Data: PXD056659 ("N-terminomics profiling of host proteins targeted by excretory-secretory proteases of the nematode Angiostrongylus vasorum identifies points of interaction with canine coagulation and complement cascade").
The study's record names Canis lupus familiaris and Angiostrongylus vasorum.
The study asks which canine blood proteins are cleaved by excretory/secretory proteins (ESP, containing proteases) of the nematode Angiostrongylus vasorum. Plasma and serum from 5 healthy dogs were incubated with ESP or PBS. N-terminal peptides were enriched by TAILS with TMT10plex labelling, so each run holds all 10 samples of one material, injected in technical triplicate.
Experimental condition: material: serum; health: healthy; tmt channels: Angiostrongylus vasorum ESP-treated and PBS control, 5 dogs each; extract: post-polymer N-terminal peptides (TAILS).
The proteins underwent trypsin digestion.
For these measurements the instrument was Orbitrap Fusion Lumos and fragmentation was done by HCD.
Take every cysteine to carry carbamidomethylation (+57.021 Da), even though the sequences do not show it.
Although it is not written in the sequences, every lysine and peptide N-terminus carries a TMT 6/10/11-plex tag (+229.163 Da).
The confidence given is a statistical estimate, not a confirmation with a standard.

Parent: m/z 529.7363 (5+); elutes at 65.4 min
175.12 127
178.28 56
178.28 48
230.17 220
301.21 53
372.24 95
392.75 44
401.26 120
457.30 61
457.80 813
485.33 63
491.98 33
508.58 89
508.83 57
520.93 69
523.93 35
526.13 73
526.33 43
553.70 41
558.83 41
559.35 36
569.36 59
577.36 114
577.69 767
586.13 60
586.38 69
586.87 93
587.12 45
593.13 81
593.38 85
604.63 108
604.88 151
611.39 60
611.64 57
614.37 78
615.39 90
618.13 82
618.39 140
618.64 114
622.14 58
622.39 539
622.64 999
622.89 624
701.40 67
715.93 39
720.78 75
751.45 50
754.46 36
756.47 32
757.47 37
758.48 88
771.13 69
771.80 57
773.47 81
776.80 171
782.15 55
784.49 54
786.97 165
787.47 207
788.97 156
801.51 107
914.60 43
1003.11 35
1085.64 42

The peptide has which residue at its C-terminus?
Arginine (R).

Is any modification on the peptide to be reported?
No, nothing to report.

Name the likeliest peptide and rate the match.
AAIESIKKSDIPAKTR (99%)

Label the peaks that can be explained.
  175.12 y1
  230.17 tag ion
  301.21 b1
  372.24 b2
  392.75 y5-NH3 2+
  401.26 y5 2+
  457.80 y6 2+
  485.33 b3
  491.98 y9 3+
  526.13 prec-H2O 5+
  526.33 prec-NH3 5+
  558.83 y8 2+
  577.69 b10 3+
  586.38 b7 2+
  614.37 b4
  615.39 b11 3+
  701.40 b5
  720.78 y13 3+
  758.48 y14 3+
  782.15 y15 3+
  784.49 y5-NH3
  801.51 y5
  914.60 y6